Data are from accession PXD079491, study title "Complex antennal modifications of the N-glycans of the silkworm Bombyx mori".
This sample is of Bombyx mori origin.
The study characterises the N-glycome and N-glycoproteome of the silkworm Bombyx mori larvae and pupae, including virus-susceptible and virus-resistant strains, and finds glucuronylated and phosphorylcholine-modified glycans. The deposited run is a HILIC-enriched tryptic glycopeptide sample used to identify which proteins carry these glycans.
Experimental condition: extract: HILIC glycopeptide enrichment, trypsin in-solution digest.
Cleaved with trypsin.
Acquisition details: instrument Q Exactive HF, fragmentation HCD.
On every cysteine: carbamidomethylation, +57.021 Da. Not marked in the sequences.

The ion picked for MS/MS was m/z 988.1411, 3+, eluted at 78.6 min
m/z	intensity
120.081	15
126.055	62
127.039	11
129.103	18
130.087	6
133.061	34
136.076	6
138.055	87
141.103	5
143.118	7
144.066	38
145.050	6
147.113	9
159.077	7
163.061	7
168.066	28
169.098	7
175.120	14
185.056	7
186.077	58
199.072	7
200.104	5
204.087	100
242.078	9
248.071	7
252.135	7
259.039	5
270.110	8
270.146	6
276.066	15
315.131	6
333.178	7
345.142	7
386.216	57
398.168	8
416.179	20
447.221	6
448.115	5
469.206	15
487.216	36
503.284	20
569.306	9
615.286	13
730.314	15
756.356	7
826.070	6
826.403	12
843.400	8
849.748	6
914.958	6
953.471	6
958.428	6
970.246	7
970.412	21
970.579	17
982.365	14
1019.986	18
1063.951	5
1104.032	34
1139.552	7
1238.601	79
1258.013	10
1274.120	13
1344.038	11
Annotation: 120.081 (immonium F), 129.103 (y1-H2O+), 130.087 (y1-NH3+), 147.113 (y1+), 199.072 (b2-H2O+), 200.104 (int AGA), 252.135 (int APT-H2O), 270.110 (b3-H2O+), 270.146 (int APT), 345.142 (b4+), 398.168 (b5-H2O+), 416.179 (b5+), 469.206 (b6-H2O+), 487.216 (b6+), 503.284 (y5+), 756.356 (b9+), 1019.986 (y20++), 1104.032 (y22++), 1139.552 (y23++), 1238.601 (y25++), 1274.120 (y26++)
First choice: DTAGAAPTAPAPASTASNDTAEDFTKPSTAK, probability 0.90
Molecular formula: C124H196N34O50; Error: +5.9 ppm; Intensity explained: 31%; Bond coverage: 8 of 30; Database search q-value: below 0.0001; Residues whose order the peaks leave open: D1-G4, P7-T8, P10-A11, P12-K26, P27-A30